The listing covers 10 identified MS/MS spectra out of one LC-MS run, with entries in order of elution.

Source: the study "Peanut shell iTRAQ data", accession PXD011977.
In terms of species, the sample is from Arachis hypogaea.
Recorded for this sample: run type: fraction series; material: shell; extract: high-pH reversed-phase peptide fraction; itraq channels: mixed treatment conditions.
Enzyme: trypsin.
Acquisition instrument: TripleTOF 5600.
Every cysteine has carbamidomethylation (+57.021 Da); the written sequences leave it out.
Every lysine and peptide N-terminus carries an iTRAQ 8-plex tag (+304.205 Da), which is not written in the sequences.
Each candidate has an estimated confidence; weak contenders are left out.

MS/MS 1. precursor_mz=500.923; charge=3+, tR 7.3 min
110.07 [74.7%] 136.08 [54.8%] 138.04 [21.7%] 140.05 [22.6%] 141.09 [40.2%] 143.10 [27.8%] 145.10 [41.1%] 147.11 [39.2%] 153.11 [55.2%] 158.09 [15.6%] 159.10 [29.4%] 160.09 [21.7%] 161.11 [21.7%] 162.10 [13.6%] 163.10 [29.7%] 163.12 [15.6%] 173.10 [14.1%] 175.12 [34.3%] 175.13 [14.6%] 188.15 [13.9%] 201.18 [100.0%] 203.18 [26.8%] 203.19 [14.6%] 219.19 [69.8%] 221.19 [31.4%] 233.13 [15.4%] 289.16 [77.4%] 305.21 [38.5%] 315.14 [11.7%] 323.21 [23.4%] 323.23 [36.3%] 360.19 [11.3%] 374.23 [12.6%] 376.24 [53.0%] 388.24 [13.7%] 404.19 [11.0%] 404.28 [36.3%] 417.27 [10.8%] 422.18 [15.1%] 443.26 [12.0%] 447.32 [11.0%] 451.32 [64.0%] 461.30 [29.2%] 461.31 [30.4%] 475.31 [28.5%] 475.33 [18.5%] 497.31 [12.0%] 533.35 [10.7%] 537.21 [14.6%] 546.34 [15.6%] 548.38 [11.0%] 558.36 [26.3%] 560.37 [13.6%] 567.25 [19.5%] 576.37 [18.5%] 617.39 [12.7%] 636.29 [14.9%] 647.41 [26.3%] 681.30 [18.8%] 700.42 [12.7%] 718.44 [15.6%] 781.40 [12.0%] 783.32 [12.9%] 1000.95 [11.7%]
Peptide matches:
1) VGVGTM[Oxidation]VDSCR - 90%
Mods: oxidation on M6
Bonds covered: 9 of 10
Taxon: Arachis hypogaea
Ions assigned:
| m/z | ion |
|---|---|
| 158.09 | y1-NH3 |
| 175.12 | y1 |
| 305.21 | cleaved tag |
| 404.28 | b1 |
| 422.18 | y3 |
| 461.30 | b2 |
| 537.21 | y4 |
| 560.37 | b3 |
| 617.39 | b4 |
| 636.29 | y5 |
| 700.42 | b5-H2O |
| 718.44 | b5 |
| 783.32 | y6 |

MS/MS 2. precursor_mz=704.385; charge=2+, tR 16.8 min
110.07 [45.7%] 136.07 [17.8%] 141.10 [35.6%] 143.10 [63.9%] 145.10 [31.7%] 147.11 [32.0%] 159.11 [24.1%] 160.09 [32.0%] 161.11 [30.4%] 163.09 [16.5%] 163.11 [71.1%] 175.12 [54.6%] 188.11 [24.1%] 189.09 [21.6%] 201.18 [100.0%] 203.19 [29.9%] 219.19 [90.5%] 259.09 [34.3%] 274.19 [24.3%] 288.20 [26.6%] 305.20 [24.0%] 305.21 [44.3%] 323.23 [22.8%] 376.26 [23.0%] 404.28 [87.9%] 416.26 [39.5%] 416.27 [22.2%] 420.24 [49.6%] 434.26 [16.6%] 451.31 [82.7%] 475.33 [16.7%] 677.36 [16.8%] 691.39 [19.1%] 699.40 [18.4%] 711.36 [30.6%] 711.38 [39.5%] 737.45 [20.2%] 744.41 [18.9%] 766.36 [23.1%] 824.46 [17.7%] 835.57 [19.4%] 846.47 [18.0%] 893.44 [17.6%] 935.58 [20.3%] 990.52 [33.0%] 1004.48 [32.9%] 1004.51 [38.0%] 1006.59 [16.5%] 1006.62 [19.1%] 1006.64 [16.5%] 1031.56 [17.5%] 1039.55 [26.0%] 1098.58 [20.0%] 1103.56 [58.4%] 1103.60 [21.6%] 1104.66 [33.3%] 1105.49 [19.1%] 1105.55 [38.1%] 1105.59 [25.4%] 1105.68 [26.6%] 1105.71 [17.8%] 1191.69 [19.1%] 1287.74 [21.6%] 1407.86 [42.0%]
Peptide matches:
1) VMEAAQAEVR - 90%
Mods: only the fixed ones
Bonds covered: 4 of 9
Ions assigned:
| m/z | ion |
|---|---|
| 175.12 | y1 |
| 274.19 | y2 |
| 404.28 | b1 |
| 744.41 | y7 |
| 1004.48 | y9 |

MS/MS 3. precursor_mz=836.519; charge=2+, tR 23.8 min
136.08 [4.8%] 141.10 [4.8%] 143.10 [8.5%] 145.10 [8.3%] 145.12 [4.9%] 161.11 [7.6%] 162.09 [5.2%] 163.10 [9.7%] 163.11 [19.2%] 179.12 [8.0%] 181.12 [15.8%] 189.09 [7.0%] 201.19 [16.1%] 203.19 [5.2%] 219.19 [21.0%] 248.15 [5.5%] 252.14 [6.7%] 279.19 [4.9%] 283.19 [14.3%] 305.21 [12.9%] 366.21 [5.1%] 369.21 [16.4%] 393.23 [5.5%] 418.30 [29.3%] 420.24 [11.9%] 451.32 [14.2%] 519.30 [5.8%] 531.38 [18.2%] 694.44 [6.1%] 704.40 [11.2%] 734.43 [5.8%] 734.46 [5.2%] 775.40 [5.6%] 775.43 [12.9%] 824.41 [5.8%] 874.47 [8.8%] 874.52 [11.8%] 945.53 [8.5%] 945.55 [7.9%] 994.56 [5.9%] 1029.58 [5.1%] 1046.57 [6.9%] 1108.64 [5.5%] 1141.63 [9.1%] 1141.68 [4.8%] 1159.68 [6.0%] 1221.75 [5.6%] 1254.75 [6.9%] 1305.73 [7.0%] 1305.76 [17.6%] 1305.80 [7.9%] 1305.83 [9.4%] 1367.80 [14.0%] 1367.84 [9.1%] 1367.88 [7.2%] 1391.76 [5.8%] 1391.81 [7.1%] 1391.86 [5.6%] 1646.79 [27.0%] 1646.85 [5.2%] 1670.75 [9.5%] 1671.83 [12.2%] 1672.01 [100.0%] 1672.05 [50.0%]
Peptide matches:
1) LLYSNVNLK - 90%
Mods: only the fixed ones
Bonds covered: 5 of 8
Ions assigned:
| m/z | ion |
|---|---|
| 136.08 | imm Y |
| 418.30 | b1 |
| 451.32 | y1 |
| 531.38 | b2 |
| 694.44 | b3 |
| 874.52 | y5-NH3 |
| 1108.64 | b7 |
| 1141.63 | y7 |
| 1254.75 | y8 |

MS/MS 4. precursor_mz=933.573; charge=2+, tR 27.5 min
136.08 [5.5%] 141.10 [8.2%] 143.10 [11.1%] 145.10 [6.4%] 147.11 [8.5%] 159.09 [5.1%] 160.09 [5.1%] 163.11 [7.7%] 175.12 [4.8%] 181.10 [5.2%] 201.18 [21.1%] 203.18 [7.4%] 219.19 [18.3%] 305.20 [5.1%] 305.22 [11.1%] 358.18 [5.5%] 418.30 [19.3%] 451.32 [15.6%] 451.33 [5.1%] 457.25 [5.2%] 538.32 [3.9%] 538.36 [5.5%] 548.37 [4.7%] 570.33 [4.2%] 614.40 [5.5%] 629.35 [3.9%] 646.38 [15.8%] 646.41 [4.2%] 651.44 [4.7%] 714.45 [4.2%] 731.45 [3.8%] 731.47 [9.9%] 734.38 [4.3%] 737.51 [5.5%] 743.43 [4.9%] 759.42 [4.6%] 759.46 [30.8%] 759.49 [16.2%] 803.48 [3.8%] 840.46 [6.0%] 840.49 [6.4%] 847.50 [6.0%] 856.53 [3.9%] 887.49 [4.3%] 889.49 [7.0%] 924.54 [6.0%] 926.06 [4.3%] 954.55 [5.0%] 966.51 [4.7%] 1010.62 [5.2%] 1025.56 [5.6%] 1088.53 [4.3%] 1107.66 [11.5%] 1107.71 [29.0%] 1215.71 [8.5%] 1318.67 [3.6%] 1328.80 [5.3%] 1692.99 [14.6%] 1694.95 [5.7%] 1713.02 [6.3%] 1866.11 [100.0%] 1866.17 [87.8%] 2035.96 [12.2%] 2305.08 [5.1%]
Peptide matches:
1) LNNLPPYVISK - 99%
Mods: only the fixed ones
Bonds covered: 7 of 10
Ions assigned:
| m/z | ion |
|---|---|
| 136.08 | imm Y |
| 418.30 | b1 |
| 451.32 | y1 |
| 538.36 | y2 |
| 629.35 | b3-NH3 |
| 646.38 | b3 |
| 651.44 | y3 |
| 731.47 | a4 |
| 759.46 | b4 |
| 856.53 | b5 |
| 1010.62 | y6 |
| 1107.66 | y7 |
| 1215.71 | b8 |
| 1328.80 | b9 |

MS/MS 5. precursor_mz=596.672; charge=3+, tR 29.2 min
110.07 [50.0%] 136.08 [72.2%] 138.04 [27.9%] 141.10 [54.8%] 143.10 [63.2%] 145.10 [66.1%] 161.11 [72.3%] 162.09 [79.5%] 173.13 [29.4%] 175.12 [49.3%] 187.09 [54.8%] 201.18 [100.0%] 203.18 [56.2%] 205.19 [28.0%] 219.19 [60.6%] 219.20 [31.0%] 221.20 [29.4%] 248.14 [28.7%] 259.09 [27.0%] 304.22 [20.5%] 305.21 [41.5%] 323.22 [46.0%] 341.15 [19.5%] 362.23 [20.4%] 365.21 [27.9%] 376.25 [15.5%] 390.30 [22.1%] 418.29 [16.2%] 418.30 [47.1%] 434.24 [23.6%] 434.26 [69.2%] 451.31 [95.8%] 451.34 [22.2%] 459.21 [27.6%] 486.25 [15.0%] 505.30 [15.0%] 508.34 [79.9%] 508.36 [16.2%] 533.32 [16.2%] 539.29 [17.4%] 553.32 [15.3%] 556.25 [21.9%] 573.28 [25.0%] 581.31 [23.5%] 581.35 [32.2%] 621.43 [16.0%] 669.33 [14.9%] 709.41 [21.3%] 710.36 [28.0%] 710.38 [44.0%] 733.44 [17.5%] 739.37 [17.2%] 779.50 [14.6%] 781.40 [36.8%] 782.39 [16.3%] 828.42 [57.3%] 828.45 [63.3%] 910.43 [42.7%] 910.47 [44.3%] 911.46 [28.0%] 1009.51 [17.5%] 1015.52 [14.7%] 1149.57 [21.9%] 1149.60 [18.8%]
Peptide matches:
1) EFEAEVASLGK - 99%
Mods: only the fixed ones
Bonds covered: 8 of 10
Ions assigned:
| m/z | ion |
|---|---|
| 305.21 | cleaved tag |
| 434.26 | b1 |
| 451.31 | y1 |
| 508.34 | y2 |
| 553.32 | a2 |
| 621.43 | y3 |
| 710.36 | b3 |
| 779.50 | y5 |
| 781.40 | b4 |
| 910.43 | b5 |
| 1009.51 | b6 |
| 1149.57 | b8-H2O |

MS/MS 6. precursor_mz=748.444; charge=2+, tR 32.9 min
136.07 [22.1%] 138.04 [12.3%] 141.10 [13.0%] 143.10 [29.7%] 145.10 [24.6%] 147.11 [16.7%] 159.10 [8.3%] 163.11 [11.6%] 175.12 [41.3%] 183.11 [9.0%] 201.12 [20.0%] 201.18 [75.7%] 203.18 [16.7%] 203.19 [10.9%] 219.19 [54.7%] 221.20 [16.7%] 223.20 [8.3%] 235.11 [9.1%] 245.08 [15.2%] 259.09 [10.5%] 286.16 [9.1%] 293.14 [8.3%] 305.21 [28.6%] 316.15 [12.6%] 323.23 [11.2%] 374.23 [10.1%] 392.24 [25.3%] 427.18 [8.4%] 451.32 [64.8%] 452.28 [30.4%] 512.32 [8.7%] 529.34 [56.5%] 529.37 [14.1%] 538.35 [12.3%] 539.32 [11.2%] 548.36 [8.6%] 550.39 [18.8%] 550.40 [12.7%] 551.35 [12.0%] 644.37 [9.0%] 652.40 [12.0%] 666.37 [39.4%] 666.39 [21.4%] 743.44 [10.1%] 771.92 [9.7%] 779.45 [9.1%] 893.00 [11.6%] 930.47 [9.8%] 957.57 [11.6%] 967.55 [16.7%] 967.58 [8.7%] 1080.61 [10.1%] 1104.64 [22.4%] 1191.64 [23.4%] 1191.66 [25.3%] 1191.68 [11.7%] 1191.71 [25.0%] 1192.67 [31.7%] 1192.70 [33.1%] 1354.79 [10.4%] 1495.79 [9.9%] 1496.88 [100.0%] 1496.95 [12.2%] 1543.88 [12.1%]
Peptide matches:
1) SFITVDLIQR - 99%
Mods: only the fixed ones
Bonds covered: 8 of 9
Ions assigned:
| m/z | ion |
|---|---|
| 175.12 | y1 |
| 286.16 | y2-NH3 |
| 305.21 | cleaved tag |
| 392.24 | b1 |
| 512.32 | y4-NH3 |
| 529.34 | y4 |
| 539.32 | b2 |
| 644.37 | y5 |
| 652.40 | b3 |
| 743.44 | y6 |
| 957.57 | y8 |
| 967.55 | b6 |
| 1080.61 | b7 |
| 1104.64 | y9 |

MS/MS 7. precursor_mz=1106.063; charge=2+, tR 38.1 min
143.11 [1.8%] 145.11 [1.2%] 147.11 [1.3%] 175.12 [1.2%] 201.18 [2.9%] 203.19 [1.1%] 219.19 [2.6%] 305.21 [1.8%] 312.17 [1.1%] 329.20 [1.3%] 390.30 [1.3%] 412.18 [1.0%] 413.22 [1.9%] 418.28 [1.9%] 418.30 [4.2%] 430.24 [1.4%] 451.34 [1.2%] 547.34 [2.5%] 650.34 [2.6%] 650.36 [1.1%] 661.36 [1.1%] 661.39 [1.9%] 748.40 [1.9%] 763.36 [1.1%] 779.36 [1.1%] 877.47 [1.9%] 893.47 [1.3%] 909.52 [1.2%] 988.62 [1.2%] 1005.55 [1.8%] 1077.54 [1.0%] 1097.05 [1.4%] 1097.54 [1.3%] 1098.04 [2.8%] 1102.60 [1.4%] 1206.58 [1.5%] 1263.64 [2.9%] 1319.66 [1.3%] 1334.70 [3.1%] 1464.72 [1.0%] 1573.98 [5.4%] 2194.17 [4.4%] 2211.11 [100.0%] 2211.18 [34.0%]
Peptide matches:
1) LENSEAEEILEGYTGPR - 99%
Mods: only the fixed ones
Bonds covered: 13 of 16
Ions assigned:
| m/z | ion |
|---|---|
| 175.12 | y1 |
| 312.17 | y3-NH3 |
| 329.20 | y3 |
| 390.30 | a1 |
| 413.22 | y4-NH3 |
| 418.30 | b1 |
| 430.24 | y4 |
| 547.34 | b2 |
| 650.34 | y6 |
| 661.39 | b3 |
| 779.36 | y7 |
| 877.47 | b5 |
| 1005.55 | y9 |
| 1077.54 | b7 |
| 1097.05 | precursor-H2O²⁺ |
| 1097.54 | precursor-NH3²⁺ |
| 1098.04 | precursor-NH3²⁺ iso1 |
| 1206.58 | b8 |
| 1263.64 | y11 |
| 1319.66 | b9 |
| 1334.70 | y12 |

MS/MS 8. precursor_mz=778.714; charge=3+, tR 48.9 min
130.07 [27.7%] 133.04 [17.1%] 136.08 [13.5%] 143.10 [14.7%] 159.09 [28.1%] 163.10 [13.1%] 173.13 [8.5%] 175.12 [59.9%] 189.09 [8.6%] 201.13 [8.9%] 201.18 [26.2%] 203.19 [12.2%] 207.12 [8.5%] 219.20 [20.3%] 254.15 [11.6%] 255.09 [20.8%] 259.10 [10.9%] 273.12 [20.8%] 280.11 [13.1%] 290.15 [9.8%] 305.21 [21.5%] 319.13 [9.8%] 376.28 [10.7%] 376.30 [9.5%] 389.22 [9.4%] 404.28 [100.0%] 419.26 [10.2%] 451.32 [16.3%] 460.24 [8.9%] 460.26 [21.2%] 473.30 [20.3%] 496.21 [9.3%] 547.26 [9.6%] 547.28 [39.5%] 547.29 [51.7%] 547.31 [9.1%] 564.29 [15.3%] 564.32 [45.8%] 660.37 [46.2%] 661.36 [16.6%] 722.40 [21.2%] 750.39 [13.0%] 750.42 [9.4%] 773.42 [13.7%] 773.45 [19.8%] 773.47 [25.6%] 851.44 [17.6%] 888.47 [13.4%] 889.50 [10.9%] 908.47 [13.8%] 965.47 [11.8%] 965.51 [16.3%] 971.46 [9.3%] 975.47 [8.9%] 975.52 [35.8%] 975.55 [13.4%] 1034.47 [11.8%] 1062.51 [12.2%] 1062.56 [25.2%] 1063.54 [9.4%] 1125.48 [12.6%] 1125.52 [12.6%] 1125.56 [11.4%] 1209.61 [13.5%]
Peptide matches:
1) VCWTGGCFSSDILSAVDR - 99%
Mods: only the fixed ones
Bonds covered: 17 of 17
Ions assigned:
| m/z | ion |
|---|---|
| 133.04 | imm C(cam) |
| 159.09 | imm W |
| 173.13 | int. LS-CO |
| 175.12 | y1 |
| 201.13 | int. LS |
| 273.12 | y2-NH3 |
| 290.15 | y2 |
| 305.21 | cleaved tag |
| 376.28 | a1 |
| 389.22 | y3 |
| 404.28 | b1 |
| 460.24 | y4 |
| 547.28 | y5 |
| 564.32 | b2 |
| 660.37 | y6 |
| 722.40 | a3 |
| 750.39 | b3 |
| 773.45 | y7 |
| 851.44 | b4 |
| 888.47 | y8 |
| 908.47 | b5 |
| 965.47 | b6 |
| 975.52 | y9 |
| 1062.56 | y10 |
| 1125.52 | b7 |
| 1209.61 | y11 |

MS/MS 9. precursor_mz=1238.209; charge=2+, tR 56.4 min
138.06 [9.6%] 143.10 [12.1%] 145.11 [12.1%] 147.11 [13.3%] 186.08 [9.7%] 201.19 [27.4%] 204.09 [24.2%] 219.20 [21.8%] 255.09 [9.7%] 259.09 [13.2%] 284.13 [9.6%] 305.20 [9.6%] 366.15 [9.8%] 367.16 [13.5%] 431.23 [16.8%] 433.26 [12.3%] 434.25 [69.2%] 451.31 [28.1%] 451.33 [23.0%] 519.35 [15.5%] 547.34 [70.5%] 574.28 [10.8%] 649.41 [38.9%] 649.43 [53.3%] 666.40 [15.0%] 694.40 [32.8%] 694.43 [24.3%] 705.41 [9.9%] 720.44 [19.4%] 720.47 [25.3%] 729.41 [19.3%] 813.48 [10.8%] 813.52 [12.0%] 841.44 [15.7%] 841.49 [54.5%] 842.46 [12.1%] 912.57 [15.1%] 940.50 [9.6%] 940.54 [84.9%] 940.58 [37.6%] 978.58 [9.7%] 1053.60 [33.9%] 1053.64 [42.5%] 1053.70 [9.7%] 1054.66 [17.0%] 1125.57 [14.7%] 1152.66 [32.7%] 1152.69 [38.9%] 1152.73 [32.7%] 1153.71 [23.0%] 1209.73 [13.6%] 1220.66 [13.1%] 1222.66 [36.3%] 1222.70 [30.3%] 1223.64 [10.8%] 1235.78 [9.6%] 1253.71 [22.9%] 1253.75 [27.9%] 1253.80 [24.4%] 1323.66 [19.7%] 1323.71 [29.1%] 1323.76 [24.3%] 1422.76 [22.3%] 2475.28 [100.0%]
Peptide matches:
1) ELFFVLVTPEFEAPTK - 99%
Mods: only the fixed ones
Bonds covered: 11 of 15
Ions assigned:
| m/z | ion |
|---|---|
| 434.25 | b1 |
| 451.31 | y1 |
| 519.35 | a2 |
| 547.34 | b2 |
| 649.41 | y3 |
| 666.40 | a3 |
| 694.40 | b3 |
| 720.44 | y4 |
| 813.48 | a4 |
| 841.49 | b4 |
| 940.54 | b5 |
| 1053.64 | b6 |
| 1152.69 | b7 |
| 1222.66 | y8 |
| 1253.75 | b8 |
| 1323.71 | y9 |
| 1422.76 | y10 |

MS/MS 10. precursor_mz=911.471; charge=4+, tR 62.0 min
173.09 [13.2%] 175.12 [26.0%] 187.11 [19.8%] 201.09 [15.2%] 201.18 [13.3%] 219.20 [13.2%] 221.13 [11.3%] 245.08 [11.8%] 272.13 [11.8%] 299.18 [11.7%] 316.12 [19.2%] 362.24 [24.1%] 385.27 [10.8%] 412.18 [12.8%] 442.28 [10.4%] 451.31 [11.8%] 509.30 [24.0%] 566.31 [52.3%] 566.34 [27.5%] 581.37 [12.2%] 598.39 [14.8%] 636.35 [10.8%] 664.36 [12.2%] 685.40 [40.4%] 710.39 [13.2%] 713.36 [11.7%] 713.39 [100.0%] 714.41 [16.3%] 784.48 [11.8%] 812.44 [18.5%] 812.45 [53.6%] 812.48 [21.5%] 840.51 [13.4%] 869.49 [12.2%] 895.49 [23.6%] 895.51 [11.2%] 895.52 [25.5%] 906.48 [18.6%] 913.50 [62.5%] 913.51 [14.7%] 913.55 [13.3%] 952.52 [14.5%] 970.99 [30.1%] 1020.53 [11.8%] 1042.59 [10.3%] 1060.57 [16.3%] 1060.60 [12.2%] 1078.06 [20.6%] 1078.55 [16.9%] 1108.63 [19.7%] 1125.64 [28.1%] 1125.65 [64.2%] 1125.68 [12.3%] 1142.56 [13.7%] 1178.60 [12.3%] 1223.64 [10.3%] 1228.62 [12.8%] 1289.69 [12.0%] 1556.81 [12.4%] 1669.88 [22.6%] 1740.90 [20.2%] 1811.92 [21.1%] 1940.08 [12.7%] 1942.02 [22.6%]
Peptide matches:
1) GFGFVTFQTAEDVEAALNAMNGVEIEGRPLR - 90%
Mods: only the fixed ones
Bonds covered: 12 of 30
Ions assigned:
| m/z | ion |
|---|---|
| 175.12 | y1 |
| 272.13 | int. EAA |
| 316.12 | int. AED |
| 362.24 | b1 |
| 509.30 | b2 |
| 566.31 | b3 |
| 598.39 | y5 |
| 685.40 | a4 |
| 710.39 | y6-NH3 |
| 713.39 | b4 |
| 812.45 | b5 |
| 840.51 | y7 |
| 895.49 | b6-H2O |
| 913.50 | b6 |
| 952.52 | y8-NH3 |
| 1042.59 | b7-H2O |
| 1060.57 | b7 |
| 1108.63 | y10-NH3 |
| 1125.64 | y10 |
| 1289.69 | b9 |